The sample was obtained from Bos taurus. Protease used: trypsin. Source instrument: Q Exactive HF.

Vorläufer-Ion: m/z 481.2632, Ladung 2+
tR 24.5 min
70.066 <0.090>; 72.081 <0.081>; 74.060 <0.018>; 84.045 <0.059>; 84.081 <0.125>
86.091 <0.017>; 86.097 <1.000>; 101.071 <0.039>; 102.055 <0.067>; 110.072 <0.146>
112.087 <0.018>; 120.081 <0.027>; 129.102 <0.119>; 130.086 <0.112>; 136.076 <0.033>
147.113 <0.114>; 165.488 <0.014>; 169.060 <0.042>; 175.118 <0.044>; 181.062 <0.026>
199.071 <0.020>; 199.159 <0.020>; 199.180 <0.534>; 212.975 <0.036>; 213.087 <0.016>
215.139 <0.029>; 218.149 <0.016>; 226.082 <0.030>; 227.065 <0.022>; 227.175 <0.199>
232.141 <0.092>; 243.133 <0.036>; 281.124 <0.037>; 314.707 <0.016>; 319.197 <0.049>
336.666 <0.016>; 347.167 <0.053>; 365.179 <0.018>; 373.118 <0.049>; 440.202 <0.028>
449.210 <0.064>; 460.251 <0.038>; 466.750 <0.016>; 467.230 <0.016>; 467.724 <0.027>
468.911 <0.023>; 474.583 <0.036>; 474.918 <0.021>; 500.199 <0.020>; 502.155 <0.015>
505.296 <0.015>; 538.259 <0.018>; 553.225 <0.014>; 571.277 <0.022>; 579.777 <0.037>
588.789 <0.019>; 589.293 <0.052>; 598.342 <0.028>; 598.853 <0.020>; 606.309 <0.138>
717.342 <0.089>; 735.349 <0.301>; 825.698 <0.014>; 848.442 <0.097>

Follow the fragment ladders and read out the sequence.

The precursor m/z of 481.2632 at charge 2+ translates to a neutral mass of 960.512 Da.

y-ion series, C-terminus onward, starting at 19.018 (water plus a proton):
y1 147.113: +128.095 = K
y2 218.149: +71.036 = A
y3 319.197: +101.048 = T
y? 606.309: +287.112 = a gap that could be C(+71.04) + L/I, or T + W
y? 735.349: +129.040 = E
y? 848.442: +113.093 = L/I
The last y ion falls 113.08 short of MH+, which corresponds to L/I

Result: LLE[287.112 Da]TAK, incomplete where a mass is shown. Read L as L or I.

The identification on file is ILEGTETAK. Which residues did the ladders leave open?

GTE weighs 287.112, for the gap of 287.112.
Calculated mass 960.513 Da; observed 960.512 Da.

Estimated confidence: 99%
Interpreted peaks: 74.060 = imm T, 84.045 = imm E-H2O, 84.081 = imm K-NH3, 86.097 = imm L/I, 102.055 = imm E, 129.102 = y1-H2O, 130.086 = y1-NH3, 147.113 = y1, 199.180 = a2, 215.139 = internal LE-CO, 218.149 = y2, 227.175 = b2, 243.133 = internal LE, 319.197 = y3, 606.309 = y6, 717.342 = y7-H2O, 735.349 = y7, 848.442 = y8